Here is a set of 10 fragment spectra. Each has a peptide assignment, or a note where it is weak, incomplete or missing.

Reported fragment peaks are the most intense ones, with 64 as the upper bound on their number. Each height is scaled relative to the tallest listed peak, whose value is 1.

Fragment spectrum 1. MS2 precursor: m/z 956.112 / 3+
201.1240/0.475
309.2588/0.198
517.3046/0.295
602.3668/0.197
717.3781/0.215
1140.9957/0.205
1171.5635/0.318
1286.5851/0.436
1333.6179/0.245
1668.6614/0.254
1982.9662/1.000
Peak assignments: 1982.9662 y17 | 201.1240 b2 | 1286.5851 y11 | 1171.5635 y10 | 517.3046 y4 | 1333.6179 y22²⁺
Leading candidate: TVIDKC[Carbamidomethyl]S[Phospho]PPLEFLDDSDSHLEIQK
Estimated probability: 0.60
Measured neutral mass: 2865.314 Da

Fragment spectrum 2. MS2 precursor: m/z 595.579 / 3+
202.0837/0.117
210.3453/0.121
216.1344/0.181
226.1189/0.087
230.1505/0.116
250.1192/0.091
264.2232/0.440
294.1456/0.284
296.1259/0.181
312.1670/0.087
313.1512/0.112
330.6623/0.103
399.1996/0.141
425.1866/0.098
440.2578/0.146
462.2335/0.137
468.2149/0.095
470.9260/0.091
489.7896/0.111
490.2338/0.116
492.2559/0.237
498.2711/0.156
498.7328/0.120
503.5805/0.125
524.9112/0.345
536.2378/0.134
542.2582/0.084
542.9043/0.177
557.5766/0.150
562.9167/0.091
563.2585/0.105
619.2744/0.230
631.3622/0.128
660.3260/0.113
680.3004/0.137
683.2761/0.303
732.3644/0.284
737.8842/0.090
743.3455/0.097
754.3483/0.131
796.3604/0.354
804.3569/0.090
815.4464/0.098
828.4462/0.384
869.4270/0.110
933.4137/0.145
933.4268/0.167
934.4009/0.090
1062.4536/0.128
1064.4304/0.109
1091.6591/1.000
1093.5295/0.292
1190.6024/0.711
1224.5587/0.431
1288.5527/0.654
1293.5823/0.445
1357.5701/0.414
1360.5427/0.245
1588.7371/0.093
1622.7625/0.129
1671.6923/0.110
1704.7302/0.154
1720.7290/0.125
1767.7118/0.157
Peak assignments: 1288.5527 y10 | 1224.5587 y10-CH4SO | 1357.5701 y11-H3PO4 | 796.3604 y6 | 683.2761 y5 | 294.1456 y2 | 1360.5427 b11 | 619.2744 y5-CH4SO | 933.4137 y7 | 399.1996 b4-H3PO4 | 754.3483 b7-H3PO4 | 1062.4536 y8 | 202.0837 b2 | 490.2338 y4-CH4SO | 230.1505 y2-CH4SO | 313.1512 b3-NH3 | 425.1866 y3 | 743.3455 y12-H3PO4²⁺ | 562.9167 prec-H3PO4³⁺ | 312.1670 b3-H2O
Leading candidate: NSKS[Phospho]PEEHLEEMM[Oxidation]K
Estimated probability: 0.80
Lower-ranked matches: NSKS[Phospho]PEEHLEEM[Oxidation]MK 0.15
Measured neutral mass: 1783.715 Da

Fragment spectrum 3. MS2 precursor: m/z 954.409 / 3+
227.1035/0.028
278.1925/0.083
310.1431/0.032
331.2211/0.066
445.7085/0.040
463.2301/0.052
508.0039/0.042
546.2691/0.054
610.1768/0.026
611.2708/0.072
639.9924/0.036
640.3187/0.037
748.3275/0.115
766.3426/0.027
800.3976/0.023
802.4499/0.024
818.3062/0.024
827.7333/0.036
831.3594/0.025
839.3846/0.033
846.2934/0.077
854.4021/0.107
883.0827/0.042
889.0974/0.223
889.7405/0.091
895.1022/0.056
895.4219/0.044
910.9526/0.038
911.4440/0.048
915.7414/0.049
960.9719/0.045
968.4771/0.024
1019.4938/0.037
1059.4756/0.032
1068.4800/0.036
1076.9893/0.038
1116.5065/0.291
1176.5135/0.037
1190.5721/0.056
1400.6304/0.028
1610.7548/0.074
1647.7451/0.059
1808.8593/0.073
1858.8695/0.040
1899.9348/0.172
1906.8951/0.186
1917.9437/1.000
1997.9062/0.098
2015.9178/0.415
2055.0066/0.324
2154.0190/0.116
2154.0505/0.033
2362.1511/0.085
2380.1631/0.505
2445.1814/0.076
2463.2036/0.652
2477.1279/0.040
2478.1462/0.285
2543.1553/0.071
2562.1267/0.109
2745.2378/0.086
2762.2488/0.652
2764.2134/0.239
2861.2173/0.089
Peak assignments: 1917.9437 y17-H3PO4 | 2380.1631 y21-H3PO4 | 2015.9178 y17 | 2055.0066 y18-H3PO4 | 1116.5065 y9 | 2478.1462 y21 | 748.3275 b7-H3PO4 | 1997.9062 y17-H2O | 2861.2173 prec | 1610.7548 y14-H3PO4 | 611.2708 b6-H3PO4 | 331.2211 y2 | 1647.7451 b15-H3PO4 | 463.2301 int PEVH | 445.7085 y7²⁺ | 910.9526 y16-H3PO4²⁺ | 1076.9893 y18²⁺ | 1068.4800 y18-NH3²⁺ | 227.1035 int PE | 1400.6304 y12-H3PO4 | 610.1768 b5
Leading candidate: S[Phospho]DTPEVHPPLPISQS[Phospho]PENESNDRR
Estimated probability: 0.55
Lower-ranked matches: SDT[Phospho]PEVHPPLPISQS[Phospho]PENESNDRR 0.20; S[Phospho]DTPEVHPPLPIS[Phospho]QSPENESNDRR 0.10
Measured neutral mass: 2860.205 Da

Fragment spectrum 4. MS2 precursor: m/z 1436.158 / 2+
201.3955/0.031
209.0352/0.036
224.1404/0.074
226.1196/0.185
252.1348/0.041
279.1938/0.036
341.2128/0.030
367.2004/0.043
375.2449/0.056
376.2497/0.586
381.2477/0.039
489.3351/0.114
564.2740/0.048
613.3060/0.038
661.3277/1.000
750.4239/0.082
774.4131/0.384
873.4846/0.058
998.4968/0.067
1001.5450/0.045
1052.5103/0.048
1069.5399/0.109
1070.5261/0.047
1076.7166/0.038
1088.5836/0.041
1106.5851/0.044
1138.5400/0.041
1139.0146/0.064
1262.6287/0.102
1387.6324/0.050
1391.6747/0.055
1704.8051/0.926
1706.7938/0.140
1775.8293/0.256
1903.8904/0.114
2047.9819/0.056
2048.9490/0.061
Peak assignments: 661.3277 y6 | 1704.8051 y16 | 774.4131 y7 | 1775.8293 y17 | 1903.8904 y19 | 1069.5399 b12-H3PO4 | 1262.6287 y12 | 998.4968 b11-H3PO4 | 873.4846 y8 | 2047.9819 y21 | 1391.6747 y13 | 564.2740 y5 | 1001.5450 y9 | 1088.5836 y10 | 1138.5400 y23²⁺
Leading candidate: ITTLS[Phospho]PMGSGAAPSEESSSQVLPSSSQR
Estimated probability: 0.80
Lower-ranked matches: ITT[Phospho]LSPMGSGAAPSEESSSQVLPSSSQR 0.05
Measured neutral mass: 2870.301 Da

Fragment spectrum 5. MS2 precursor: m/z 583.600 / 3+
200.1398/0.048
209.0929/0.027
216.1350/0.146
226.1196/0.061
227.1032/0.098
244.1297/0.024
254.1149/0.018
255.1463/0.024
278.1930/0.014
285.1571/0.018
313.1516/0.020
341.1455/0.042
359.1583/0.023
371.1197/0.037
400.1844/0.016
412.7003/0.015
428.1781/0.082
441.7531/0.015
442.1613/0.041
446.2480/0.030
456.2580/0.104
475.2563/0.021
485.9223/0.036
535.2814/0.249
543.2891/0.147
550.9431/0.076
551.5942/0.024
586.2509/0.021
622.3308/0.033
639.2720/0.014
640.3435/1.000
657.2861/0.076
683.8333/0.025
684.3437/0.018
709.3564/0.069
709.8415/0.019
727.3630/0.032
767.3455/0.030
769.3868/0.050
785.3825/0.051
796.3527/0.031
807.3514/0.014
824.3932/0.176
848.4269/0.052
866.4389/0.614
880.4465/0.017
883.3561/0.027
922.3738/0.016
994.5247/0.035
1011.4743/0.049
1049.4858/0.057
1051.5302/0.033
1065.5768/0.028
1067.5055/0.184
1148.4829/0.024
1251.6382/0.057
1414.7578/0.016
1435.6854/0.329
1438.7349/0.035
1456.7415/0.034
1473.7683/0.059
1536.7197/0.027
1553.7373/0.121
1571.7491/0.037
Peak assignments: 640.3435 y6 | 866.4389 y8 | 1435.6854 y14-H3PO4 | 543.2891 y5 | 216.1350 b2 | 456.2580 y4 | 227.1032 int PE | 550.9431 prec-H3PO4³⁺ | 657.2861 b7-H3PO4 | 1251.6382 y12 | 848.4269 y8-H2O | 785.3825 b8-H3PO4 | 769.3868 y7 | 1011.4743 b10-H3PO4 | 200.1398 int AK | 994.5247 y9 | 622.3308 y6-H2O | 1065.5768 y10 | 883.3561 b8 | 209.0929 int PE-H2O | 683.8333 y13²⁺ | 255.1463 y2-NH3 | 586.2509 b6-H3PO4 | 285.1571 b3-H3PO4 | 400.1844 b4-H3PO4
Leading candidate: SKS[Phospho]DGEAKPEPSPSPR
Estimated probability: 0.90
Lower-ranked matches: S[Phospho]KSDGEAKPEPSPSPR 0.05
PTMs: phosphorylation on S3; Backbone bonds with an ion: 10 of 15; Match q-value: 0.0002; Measured neutral mass: 1747.778 Da

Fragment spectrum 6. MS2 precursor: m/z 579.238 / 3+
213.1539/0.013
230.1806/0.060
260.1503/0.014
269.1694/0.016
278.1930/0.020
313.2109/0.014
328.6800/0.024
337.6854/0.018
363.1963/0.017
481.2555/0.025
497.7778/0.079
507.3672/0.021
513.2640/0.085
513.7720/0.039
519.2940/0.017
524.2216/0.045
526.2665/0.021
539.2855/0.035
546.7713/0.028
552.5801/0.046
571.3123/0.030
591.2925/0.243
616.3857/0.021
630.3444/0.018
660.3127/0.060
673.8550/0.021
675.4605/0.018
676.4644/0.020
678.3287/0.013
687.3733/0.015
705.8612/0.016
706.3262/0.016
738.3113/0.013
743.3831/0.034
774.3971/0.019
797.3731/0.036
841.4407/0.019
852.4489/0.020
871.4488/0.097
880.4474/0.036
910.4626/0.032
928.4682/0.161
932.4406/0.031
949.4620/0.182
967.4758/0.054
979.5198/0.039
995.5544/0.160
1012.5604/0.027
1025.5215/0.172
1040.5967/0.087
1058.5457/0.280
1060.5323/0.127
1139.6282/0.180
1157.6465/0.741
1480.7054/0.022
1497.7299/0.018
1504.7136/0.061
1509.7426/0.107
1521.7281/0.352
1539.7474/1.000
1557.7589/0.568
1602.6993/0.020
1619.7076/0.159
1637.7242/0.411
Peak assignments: 591.2925 y5 | 660.3127 y6-H3PO4 | 524.2216 b8-H3PO4²⁺ | 797.3731 y7-H3PO4 | 880.4474 b7-H3PO4 | 743.3831 b6-H3PO4 | 328.6800 b5-H3PO4²⁺ | 519.2940 b4-H3PO4 | 363.1963 y3 | 313.2109 b2 | 260.1503 b4-H3PO4²⁺
Leading candidate: RRHS[Phospho]HSHS[Phospho]PMSTR
Estimated probability: 0.70
Lower-ranked matches: RRHSHS[Phospho]HS[Phospho]PMSTR 0.20
Measured neutral mass: 1734.692 Da

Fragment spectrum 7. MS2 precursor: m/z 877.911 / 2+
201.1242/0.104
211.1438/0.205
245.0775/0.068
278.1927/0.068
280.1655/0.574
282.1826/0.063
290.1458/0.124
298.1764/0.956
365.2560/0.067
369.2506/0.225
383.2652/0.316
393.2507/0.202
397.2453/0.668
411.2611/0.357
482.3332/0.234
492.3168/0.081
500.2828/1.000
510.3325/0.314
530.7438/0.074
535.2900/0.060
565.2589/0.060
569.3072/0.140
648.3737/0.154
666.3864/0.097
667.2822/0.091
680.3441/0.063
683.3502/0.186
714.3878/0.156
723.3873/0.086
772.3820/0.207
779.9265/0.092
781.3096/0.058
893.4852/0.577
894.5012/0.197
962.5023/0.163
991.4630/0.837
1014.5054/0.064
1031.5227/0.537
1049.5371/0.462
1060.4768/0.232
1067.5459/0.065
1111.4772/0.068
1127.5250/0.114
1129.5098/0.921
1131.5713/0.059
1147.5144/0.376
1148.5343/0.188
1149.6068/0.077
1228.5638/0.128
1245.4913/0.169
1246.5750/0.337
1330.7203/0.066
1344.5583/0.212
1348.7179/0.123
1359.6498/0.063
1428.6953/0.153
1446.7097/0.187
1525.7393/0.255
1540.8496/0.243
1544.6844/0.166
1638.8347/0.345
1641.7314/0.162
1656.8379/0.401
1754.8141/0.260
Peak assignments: 500.2828 y4 | 298.1764 b3 | 991.4630 y8 | 397.2453 int PSIV | 893.4852 y8-H3PO4 | 280.1655 b3-H2O | 1147.5144 y10-H3PO4 | 411.2611 b4 | 1246.5750 y11-H3PO4 | 383.2652 a4 | 510.3325 b5 | 1754.8141 prec | 482.3332 a5 | 1060.4768 y9-H3PO4 | 1344.5583 y11 | 772.3820 y14-H3PO4²⁺ | 211.1438 b2 | 393.2507 b4-H2O | 1446.7097 y13-H3PO4 | 683.3502 y6-H3PO4 | 1245.4913 y10 | 1544.6844 y13 | 1641.7314 y14 | 569.3072 y5-H3PO4 | 290.1458 y2 | 201.1242 int SI | 666.3864 b7-H3PO4 | 667.2822 y5 | 492.3168 b5-H2O | 530.7438 y9-H3PO4²⁺ | 680.3441 y12-H3PO4²⁺
Leading candidate: IPSIVSS[Phospho]PLNS[Phospho]PLDR
Estimated probability: 0.99
PTMs: phosphorylation on S7 and phosphorylation on S11; Backbone bonds with an ion: 9 of 14; Measured neutral mass: 1753.807 Da

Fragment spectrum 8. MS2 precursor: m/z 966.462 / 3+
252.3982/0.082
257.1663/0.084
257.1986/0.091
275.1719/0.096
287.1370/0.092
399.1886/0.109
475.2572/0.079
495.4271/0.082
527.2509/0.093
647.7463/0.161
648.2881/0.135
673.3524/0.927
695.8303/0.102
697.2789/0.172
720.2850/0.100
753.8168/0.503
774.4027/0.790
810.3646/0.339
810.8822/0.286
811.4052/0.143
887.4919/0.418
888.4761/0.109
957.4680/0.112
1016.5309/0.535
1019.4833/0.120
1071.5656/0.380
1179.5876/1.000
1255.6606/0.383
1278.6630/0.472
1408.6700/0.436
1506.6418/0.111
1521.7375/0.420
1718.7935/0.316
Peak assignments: 1179.5876 y10 | 673.3524 y6 | 774.4027 y7 | 1016.5309 y9 | 753.8168 b13²⁺ | 1278.6630 y11 | 1408.6700 b13-H3PO4 | 1521.7375 b14-H3PO4 | 887.4919 y8 | 810.3646 b14²⁺ | 1718.7935 b15 | 697.2789 b12²⁺ | 647.7463 b11²⁺ | 648.2881 b12-H3PO4²⁺ | 1506.6418 b13 | 399.1886 int PTAE | 275.1719 y2 | 527.2509 int PTAEQ | 257.1986 b2 | 475.2572 y4
Leading candidate: KKPEDS[Phospho]PSDDDVLIVYELTPTAEQK
Estimated probability: 0.80
Lower-ranked matches: KKPEDSPS[Phospho]DDDVLIVYELTPTAEQK 0.20
Measured neutral mass: 2896.364 Da

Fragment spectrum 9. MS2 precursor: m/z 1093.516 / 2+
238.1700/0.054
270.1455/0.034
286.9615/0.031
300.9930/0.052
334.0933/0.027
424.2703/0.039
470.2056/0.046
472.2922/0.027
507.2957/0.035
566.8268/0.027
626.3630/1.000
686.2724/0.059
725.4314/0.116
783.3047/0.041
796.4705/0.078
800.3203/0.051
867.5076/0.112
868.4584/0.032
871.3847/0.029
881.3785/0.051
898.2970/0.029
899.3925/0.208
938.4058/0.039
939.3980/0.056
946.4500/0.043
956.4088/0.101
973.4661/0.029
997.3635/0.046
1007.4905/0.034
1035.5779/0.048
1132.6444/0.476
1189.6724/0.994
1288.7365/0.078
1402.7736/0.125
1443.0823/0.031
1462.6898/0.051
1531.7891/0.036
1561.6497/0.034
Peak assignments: 626.3630 y6 | 1189.6724 y13 | 1132.6444 y12 | 899.3925 b11-H3PO4 | 1402.7736 y15 | 725.4314 y7 | 867.5076 y9 | 956.4088 b12-H3PO4 | 796.4705 y8 | 1288.7365 y14 | 686.2724 b9-H3PO4 | 800.3203 b10-H3PO4 | 1462.6898 b18-H3PO4 | 470.2056 b7-H3PO4 | 997.3635 b11 | 507.2957 int PPAAAV | 898.2970 b10 | 472.2922 y4 | 566.8268 y12²⁺
Leading candidate: AASGGS[Phospho]GSENVGPPAAAVPGPLSR
Estimated probability: 0.50
Lower-ranked matches: AAS[Phospho]GGSGSENVGPPAAAVPGPLSR 0.25; AASGGSGS[Phospho]ENVGPPAAAVPGPLSR 0.15
Measured neutral mass: 2185.017 Da

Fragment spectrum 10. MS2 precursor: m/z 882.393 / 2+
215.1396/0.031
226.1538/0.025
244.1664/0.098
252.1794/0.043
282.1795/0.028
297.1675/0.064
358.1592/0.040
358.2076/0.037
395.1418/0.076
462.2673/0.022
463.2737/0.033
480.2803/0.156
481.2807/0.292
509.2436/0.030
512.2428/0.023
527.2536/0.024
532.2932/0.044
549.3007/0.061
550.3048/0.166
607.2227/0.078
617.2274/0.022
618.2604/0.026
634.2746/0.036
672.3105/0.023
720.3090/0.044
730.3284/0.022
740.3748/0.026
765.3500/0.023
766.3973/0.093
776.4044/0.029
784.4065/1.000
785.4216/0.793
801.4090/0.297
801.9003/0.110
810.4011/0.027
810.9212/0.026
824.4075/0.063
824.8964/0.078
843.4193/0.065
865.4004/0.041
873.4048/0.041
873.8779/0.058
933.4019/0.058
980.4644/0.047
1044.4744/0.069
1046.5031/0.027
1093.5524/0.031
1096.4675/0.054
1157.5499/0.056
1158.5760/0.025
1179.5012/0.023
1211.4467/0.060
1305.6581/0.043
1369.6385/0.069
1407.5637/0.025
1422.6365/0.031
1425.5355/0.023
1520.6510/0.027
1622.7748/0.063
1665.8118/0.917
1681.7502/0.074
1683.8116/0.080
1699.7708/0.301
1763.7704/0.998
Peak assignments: 1763.7704 prec | 244.1664 y2 | 607.2227 b5 | 395.1418 b3 | 1369.6385 y12 | 1044.4744 y9 | 297.1675 b3-H3PO4 | 873.8779 prec-NH3²⁺ | 1157.5499 y10 | 720.3090 b6 | 358.2076 y3 | 1422.6365 b13-H3PO4 | 509.2436 b5-H3PO4 | 776.4044 b8-H3PO4 | 226.1538 y2-H2O
Leading candidate: ARS[Phospho]PDLGPQEQM[Oxidation]NPK
Estimated probability: 0.90
PTMs: phosphorylation on S3 and oxidation on M12; Backbone bonds with an ion: 5 of 14; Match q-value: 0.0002; Measured neutral mass: 1762.771 Da

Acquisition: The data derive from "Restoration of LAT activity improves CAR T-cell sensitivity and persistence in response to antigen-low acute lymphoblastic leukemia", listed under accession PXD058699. Derived from Homo sapiens. The study asks why CD22BBz CAR T-cells respond poorly to antigen-low leukemia, using SILAC phosphoproteomics. CD22BBz CAR Jurkat cells were co-incubated for 15 minutes with NALM6 cells expressing wild-type or low CD22. Heavy and light CAR-Jurkat cells were mixed per replicate, with label-flip in two of four replicates. Digestion of the proteins employed trypsin. Instrument | Q Exactive HF-X. Fragment peaks have been charge-reduced to 1+ wherever their charge could be determined.